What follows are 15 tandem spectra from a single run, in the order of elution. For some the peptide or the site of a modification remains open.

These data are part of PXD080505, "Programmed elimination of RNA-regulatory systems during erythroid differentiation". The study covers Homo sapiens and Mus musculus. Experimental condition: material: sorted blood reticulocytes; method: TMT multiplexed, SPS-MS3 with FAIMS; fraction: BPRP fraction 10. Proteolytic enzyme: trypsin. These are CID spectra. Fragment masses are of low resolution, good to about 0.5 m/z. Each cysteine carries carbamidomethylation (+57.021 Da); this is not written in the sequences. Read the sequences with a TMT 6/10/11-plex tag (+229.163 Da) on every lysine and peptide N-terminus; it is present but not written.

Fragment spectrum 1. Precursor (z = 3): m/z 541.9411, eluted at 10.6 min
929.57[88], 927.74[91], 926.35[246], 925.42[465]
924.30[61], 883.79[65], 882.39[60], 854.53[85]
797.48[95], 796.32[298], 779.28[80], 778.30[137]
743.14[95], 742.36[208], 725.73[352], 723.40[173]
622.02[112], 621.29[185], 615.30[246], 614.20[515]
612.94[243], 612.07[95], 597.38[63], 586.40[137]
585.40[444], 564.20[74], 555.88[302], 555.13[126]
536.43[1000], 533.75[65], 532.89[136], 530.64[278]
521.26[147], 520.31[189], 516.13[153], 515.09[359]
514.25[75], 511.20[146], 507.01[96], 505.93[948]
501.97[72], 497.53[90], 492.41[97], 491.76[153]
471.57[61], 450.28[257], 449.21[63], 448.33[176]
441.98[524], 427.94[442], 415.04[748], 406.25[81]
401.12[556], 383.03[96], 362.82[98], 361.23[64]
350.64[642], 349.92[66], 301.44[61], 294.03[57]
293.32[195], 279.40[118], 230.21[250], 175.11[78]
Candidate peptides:
- AFHNEAQ(-17.03)VNPER	0.55
- AFHN(-17.03)EAQVNPER	0.05
Explained peaks for the first candidate: 505.93 (b7++), 415.04 (b5++), 350.64 (b4++), 401.12 (y3), 441.98 (y11+++), 614.20 (y5), 925.42 (y8), 585.40 (b3), 515.09 (y4), 725.73 (b11++), 796.32 (y7), 450.28 (b6++), 615.30 (y5 13C), 926.35 (y8 13C), 293.32 (b3++), 520.31 (y9++), 448.33 (b2), 516.13 (y4 13C), 586.40 (b3 13C), 555.13 (b8++), 797.48 (y7 13C), 175.11 (y1), 449.21 (b2 13C), 597.38 (y5-NH3), 882.39 (b6-NH3)

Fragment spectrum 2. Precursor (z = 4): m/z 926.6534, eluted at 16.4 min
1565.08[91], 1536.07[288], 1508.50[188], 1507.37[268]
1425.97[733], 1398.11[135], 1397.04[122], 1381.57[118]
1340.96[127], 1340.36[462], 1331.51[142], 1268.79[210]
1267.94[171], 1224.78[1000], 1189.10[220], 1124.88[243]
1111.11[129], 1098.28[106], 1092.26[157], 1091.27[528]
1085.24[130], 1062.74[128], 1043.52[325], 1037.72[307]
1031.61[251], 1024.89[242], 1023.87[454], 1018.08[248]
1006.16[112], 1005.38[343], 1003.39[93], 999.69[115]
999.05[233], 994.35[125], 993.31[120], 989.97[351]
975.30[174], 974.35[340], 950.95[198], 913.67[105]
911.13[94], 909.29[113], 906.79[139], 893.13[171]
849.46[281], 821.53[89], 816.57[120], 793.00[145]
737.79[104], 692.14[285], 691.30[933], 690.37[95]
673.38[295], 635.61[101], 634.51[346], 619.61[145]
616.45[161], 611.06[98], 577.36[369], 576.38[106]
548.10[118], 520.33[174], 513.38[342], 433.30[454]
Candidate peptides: none found

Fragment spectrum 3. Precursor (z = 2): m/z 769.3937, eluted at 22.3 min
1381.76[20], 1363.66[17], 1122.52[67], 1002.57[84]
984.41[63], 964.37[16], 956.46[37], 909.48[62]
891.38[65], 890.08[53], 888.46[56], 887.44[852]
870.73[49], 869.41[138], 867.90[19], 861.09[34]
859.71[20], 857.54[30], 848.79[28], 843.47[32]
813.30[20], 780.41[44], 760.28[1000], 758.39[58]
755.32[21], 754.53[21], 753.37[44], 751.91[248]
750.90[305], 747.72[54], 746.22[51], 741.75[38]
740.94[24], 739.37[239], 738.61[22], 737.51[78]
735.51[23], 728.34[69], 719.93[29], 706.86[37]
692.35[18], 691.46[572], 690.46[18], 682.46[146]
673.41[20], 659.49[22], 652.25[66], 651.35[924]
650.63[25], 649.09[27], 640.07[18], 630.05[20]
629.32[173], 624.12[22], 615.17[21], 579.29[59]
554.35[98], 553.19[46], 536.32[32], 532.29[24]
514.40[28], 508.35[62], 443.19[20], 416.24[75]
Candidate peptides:
- VNADEVGGEALGR with a sodium ion in place of a proton (+21.982 Da) (unlocalised)	0.75
Explained peaks: 760.28 (precursor-H2O++), 629.32 (b4), 416.24 (y4), 1122.52 (b9), 891.38 (y9-H2O), 909.48 (y9), 758.39 (b5), 780.41 (y8), 857.54 (b6), 514.40 (b3), 443.19 (b2), 1363.66 (b12)

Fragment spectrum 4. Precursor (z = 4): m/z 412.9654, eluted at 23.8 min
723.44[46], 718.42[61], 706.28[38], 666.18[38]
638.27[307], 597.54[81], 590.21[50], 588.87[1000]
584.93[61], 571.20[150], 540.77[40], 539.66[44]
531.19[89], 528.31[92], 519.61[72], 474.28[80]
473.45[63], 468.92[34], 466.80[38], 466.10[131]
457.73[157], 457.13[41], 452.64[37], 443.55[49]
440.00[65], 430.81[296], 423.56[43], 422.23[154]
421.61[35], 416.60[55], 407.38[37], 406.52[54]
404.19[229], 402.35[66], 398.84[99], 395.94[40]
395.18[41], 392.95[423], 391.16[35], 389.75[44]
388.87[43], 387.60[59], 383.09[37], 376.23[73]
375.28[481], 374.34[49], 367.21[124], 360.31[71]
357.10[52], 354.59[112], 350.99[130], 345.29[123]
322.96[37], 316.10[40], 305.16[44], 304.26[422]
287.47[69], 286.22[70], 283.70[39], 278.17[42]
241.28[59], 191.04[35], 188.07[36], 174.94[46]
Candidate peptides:
- HNLEHAFD(-18.01)VAER	0.90
Explained peaks: 375.28 (y3), 392.95 (b8+++), 304.26 (y2), 638.27 (b9++), 430.81 (b5++), 457.73 (b6-NH3++ or b6-H2O++), 571.20 (y5), 466.10 (b6++), 367.21 (b1), 528.31 (y9++), 531.19 (b7-H2O++ or b7-NH3++), 474.28 (y4), 376.23 (y3 13C), 718.42 (y6), 723.44 (b4)

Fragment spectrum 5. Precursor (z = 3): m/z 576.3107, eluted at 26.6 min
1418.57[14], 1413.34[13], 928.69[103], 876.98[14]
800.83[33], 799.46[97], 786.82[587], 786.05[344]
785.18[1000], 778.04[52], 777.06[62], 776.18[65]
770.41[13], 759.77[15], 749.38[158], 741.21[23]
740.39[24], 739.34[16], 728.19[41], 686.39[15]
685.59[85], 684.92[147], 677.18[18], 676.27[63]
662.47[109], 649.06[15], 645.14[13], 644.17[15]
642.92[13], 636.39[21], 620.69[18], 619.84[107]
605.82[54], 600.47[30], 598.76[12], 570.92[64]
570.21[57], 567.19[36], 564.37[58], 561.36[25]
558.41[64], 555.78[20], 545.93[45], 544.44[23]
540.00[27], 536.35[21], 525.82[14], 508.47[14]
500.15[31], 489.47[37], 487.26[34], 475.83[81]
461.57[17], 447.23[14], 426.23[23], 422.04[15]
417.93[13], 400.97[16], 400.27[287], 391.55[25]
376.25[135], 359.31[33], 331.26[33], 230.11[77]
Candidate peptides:
- EQIQAEQCLK + a sodium ion in place of a proton (+21.982 Da) (site open)	0.90
Explained peaks: 400.27 (b5++), 684.92 (y9++), 376.25 (y1), 619.84 (b8++), 928.69 (y5), 799.46 (b5), 475.83 (b6++), 564.37 (y7++), 489.47 (y2), 487.26 (b2), 331.26 (a1), 500.15 (y6++), 600.47 (b3), 540.00 (b7++)

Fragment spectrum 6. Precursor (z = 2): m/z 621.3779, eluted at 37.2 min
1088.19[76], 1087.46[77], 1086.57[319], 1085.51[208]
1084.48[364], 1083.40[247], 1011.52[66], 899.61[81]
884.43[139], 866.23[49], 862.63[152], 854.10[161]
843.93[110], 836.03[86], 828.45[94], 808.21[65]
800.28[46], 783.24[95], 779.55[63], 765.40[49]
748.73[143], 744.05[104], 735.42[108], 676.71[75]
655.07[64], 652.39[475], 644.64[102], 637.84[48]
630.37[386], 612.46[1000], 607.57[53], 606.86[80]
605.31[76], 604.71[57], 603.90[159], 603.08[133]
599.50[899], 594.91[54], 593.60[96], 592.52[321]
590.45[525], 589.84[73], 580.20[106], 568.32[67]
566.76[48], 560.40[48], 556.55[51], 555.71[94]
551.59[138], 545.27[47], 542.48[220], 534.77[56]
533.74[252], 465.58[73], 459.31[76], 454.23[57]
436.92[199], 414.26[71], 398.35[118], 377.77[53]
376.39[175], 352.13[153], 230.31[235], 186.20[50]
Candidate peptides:
- LATDLTK, carrying a sodium ion in place of a proton (+21.982 Da) at an undetermined site	0.90
Explained peaks: 612.46 (precursor-H2O++), 590.45 (y3), 652.39 (b4), 376.39 (y1), 828.45 (y5), 899.61 (y6), 459.31 (y2-H2O), 414.26 (b2), 765.40 (b5)

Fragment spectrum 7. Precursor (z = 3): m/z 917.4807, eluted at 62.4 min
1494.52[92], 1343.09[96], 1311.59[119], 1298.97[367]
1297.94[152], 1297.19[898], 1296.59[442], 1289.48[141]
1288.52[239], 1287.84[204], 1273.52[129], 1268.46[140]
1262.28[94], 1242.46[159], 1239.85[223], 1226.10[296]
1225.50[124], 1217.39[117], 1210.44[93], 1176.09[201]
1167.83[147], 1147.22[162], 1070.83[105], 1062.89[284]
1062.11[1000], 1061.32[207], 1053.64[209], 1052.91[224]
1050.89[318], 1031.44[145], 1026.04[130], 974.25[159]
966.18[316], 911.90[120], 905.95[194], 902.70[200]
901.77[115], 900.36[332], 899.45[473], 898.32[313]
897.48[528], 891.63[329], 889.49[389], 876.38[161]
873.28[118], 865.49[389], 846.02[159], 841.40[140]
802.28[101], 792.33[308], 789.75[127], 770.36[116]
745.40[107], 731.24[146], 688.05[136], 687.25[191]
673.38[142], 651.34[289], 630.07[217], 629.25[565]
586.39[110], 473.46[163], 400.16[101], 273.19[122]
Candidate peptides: unassigned

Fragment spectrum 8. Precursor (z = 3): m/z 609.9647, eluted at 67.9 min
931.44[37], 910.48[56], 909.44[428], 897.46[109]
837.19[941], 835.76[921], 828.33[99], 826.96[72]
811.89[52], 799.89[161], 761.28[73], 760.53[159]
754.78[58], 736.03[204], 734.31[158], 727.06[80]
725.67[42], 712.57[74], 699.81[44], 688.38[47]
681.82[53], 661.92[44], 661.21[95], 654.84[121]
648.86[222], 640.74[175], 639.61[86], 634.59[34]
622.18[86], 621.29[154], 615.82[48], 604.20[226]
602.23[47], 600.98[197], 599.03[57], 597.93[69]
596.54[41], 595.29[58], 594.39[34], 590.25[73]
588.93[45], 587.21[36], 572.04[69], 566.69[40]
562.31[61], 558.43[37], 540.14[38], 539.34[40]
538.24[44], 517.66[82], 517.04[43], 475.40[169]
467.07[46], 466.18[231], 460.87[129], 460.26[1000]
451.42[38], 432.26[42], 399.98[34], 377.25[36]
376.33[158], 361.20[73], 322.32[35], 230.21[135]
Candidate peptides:
- MAGSAFDFENMK plus a sodium ion in place of a proton (+21.982 Da), site not determined	0.40
Explained peaks: 466.18 (b7++), 376.33 (y1), 734.31 (y11++), 621.29 (y3), 897.46 (y5), 661.21 (b10++ or y9-H2O++), 517.66 (y6++), 361.20 (b1), 432.26 (b2), 931.44 (b7), 377.25 (y1 13C)

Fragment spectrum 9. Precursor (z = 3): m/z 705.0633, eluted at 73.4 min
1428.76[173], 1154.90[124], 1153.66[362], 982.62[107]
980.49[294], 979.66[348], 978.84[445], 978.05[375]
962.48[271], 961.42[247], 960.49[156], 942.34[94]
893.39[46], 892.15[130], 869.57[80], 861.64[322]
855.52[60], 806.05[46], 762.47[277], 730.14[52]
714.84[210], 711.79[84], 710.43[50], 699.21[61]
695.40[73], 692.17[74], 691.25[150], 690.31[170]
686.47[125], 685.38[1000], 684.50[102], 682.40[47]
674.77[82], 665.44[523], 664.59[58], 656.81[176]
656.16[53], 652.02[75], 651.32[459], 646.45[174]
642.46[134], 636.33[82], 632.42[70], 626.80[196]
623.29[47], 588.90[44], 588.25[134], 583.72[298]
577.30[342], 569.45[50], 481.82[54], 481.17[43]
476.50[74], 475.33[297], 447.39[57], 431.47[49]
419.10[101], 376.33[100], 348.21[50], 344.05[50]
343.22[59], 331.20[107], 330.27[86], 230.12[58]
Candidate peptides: unidentified

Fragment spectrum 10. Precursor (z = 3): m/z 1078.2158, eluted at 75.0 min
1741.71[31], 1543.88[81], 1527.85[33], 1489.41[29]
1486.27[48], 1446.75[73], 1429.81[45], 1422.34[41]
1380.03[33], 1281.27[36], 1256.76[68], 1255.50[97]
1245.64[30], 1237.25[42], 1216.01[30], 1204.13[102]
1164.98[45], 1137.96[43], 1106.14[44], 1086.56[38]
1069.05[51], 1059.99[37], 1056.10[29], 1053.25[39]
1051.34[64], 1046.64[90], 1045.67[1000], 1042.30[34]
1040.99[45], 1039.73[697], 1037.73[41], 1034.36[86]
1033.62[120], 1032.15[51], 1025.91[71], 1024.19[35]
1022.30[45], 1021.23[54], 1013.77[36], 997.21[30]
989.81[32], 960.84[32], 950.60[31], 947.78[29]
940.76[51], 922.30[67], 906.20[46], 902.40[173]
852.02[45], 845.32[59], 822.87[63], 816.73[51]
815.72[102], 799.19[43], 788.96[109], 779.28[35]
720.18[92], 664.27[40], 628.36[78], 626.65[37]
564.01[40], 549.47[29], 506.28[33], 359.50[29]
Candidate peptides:
- EKPELAEPSHLNGPSS(+79.97)DLEAAFLSR	0.50
- EKPELAEPSHLNGPS(+79.97)SDLEAAFLSR	0.45
Explained peaks for the first candidate: 1045.67 (precursor-H3PO4+++), 902.40 (b12++), 788.96 (b10++), 1255.50 (b7), 720.18 (b9++), 628.36 (b7++), 845.32 (b11++), 1021.23 (y9), 1486.27 (b23++), 906.20 (y8), 664.27 (y6)

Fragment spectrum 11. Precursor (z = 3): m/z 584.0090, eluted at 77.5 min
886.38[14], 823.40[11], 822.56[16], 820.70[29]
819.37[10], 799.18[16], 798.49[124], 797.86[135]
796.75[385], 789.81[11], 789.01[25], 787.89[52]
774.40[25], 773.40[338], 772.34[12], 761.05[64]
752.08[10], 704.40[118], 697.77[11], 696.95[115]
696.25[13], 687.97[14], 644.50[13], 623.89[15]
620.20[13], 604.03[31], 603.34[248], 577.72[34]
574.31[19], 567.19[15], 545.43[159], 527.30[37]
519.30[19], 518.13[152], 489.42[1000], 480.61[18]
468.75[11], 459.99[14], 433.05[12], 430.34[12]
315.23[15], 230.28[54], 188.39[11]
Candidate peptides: no confident match

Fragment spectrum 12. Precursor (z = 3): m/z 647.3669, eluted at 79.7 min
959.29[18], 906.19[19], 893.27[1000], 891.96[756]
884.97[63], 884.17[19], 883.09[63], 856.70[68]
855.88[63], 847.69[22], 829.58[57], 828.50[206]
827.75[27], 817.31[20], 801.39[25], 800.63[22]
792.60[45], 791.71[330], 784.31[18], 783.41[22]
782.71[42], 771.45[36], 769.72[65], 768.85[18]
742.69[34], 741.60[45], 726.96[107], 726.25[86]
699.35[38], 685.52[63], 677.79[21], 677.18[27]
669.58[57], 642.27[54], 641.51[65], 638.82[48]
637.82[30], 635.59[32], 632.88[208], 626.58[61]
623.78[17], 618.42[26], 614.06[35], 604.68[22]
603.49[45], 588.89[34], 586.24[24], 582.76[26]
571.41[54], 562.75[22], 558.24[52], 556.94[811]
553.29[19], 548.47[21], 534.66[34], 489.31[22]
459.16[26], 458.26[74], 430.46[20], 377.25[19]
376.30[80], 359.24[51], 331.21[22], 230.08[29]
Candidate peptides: unknown

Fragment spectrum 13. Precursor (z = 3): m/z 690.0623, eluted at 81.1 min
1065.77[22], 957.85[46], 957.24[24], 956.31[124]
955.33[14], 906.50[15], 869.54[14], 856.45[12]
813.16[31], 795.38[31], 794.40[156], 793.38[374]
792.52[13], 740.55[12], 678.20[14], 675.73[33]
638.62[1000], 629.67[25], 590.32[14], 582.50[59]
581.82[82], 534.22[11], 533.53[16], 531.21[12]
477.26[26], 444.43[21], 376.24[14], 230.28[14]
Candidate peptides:
- TISFDIPPQEVLTK and a sodium ion in place of a proton (+21.982 Da), position not fixed by the fragments	0.90
Explained peaks: 638.62 (y9++), 793.38 (b5), 794.40 (b5 13C), 581.82 (y8++), 813.16 (y12++), 477.26 (y2), 1065.77 (y7), 444.43 (b2), 906.50 (b6), 376.24 (y1), 590.32 (y3)

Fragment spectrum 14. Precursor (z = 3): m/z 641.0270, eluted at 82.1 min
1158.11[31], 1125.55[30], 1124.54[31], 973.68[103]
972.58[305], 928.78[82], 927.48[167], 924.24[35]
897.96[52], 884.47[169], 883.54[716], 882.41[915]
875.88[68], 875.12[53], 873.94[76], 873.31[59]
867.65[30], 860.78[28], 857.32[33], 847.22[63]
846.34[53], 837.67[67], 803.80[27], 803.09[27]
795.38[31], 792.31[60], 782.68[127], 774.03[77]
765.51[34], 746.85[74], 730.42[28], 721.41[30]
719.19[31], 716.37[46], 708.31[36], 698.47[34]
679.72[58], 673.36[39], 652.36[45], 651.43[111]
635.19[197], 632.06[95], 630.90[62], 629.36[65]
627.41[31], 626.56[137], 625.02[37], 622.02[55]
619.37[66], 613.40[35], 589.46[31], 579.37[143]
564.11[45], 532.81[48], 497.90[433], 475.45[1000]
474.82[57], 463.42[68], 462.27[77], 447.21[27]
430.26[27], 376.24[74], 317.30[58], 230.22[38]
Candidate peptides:
- SINSILDYISTSK plus a sodium ion in place of a proton (+21.982 Da), site not determined	0.40
Explained peaks: 497.90 (b7++), 635.19 (precursor-H2O+++), 927.48 (y6), 579.37 (b8++), 651.43 (y4), 376.24 (y1), 317.30 (b1), 532.81 (y7++), 652.36 (y4 13C), 613.40 (b4-H2O), 589.46 (y8++), 803.09 (y12++), 430.26 (b2)

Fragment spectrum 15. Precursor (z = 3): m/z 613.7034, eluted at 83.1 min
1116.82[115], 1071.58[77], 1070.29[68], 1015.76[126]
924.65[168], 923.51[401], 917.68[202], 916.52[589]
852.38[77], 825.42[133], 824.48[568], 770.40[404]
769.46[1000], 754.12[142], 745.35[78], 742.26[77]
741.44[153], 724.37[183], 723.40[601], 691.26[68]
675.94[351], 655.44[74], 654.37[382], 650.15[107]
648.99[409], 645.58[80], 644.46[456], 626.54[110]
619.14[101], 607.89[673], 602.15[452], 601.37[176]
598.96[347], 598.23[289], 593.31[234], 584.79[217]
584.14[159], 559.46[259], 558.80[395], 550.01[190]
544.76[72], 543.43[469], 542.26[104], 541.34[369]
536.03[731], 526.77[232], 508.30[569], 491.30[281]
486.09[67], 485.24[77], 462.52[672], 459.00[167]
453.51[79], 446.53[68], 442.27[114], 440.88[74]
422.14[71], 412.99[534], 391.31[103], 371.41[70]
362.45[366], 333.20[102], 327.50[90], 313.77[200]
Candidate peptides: unidentified